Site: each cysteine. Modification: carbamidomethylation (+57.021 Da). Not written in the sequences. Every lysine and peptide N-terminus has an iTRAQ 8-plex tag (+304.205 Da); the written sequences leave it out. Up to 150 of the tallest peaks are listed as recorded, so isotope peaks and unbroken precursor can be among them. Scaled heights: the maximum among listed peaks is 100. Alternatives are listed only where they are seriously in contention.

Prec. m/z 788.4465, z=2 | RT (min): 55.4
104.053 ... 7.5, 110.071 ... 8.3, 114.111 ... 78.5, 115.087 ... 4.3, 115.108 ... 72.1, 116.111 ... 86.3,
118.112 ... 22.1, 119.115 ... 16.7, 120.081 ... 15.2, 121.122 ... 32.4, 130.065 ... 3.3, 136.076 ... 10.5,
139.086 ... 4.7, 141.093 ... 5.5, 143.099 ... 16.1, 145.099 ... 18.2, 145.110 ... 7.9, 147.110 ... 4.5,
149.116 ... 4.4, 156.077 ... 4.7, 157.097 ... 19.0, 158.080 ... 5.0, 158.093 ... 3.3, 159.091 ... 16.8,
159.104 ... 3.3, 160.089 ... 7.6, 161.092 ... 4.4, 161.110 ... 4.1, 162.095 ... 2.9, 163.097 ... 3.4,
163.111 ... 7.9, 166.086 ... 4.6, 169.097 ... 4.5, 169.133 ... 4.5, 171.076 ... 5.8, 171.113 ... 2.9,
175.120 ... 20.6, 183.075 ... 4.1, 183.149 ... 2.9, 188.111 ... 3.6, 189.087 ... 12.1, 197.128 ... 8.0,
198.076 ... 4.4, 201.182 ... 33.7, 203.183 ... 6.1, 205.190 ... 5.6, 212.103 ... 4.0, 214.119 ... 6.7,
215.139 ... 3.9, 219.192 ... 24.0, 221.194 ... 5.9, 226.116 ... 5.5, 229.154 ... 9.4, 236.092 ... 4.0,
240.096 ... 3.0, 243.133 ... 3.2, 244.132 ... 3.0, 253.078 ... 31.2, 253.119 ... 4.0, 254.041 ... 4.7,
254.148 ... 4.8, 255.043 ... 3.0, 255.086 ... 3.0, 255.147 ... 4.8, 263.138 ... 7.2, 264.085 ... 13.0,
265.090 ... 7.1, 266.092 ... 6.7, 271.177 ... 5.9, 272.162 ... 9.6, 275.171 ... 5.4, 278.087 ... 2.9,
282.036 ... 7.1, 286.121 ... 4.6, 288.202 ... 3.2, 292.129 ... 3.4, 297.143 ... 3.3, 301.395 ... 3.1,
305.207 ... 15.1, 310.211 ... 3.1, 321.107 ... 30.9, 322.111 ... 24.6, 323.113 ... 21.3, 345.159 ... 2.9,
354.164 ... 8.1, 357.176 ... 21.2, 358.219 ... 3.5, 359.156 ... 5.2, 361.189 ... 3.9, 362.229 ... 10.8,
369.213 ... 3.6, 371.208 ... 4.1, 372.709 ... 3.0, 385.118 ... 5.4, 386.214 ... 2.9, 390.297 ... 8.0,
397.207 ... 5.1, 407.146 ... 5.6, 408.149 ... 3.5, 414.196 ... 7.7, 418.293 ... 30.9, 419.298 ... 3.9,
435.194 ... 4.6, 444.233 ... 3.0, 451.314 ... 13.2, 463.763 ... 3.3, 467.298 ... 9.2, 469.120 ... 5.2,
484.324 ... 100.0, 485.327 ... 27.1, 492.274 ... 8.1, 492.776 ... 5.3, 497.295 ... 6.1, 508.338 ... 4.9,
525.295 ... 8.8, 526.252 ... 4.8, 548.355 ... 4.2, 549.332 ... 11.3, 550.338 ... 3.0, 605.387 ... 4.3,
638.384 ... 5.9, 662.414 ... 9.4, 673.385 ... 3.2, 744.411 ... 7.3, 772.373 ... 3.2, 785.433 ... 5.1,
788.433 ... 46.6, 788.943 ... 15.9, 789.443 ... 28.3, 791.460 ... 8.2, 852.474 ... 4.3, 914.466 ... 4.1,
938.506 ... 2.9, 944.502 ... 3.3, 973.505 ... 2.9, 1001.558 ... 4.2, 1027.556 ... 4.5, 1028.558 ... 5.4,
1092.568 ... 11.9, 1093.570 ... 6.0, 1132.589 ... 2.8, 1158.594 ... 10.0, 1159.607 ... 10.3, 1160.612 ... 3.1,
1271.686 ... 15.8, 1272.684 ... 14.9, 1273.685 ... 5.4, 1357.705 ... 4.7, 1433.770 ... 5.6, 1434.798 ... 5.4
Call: IMLEWDPVLR [near certain]
PTMs: only the fixed ones
Molecular formula: C66[13C]7H118N17[15N]O18S
Monoisotopic mass: 1574.8797 Da
Precursor mass error: -0.8 ppm
Share of listed intensity explained: 41%
Backbone bonds with an ion: 7 of 9
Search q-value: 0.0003
Measured neutral mass: 1574.878 Da
Order not fixed by the main ion series: W5-D6, P7-V8
Peak labels:
- immonium M, 104.053
- reporter, 114.111
- reporter, 115.108
- reporter, 116.111
- reporter, 118.112
- reporter, 119.115
- reporter, 121.122
- y1-NH3, 158.093
- immonium W, 159.091
- y1, 175.120
- y2-NH3, 271.177
- y2, 288.202
- int PVL, 310.211
- a1, 390.297
- b1, 418.293
- b1 isotope, 419.298
- y4-NH3, 467.298
- y4, 484.324
- y4 isotope, 485.327
- b2, 549.332
- b2 isotope, 550.338
- b3, 662.414
- y6, 785.433
- b4, 791.460
- y7, 914.466
- y8, 1027.556
- y8 isotope, 1028.558
- b6, 1092.568
- b6 isotope, 1093.570
- y9, 1158.594
- y9 isotope, 1159.607
- y9 2nd isotope, 1160.612

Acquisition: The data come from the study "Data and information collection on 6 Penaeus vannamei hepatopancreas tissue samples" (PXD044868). The sample analysed here came from Penaeus vannamei. Sample details: material: hepatopancreas; treatment: white spot syndrome virus infection; time: 12 h post infection. Proteins were proteolysed with trypsin. For these measurements the instrument was Q Exactive HF.